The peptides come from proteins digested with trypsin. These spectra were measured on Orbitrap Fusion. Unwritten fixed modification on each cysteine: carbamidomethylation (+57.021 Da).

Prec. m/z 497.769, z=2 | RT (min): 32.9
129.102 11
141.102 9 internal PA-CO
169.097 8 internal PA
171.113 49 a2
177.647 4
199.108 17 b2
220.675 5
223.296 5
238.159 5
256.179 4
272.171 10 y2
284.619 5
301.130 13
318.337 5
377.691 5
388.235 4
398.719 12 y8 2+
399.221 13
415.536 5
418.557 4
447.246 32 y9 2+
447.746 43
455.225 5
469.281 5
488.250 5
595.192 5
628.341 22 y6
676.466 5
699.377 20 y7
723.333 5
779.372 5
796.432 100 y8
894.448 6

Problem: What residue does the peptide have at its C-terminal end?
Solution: Arginine (R)

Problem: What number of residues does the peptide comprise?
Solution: A total of 10 residues.

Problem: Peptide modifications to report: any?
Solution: No, none to report.

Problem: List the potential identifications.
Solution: TPPAEGVAPR
Reliability: near certain
Alternative assignments: none in contention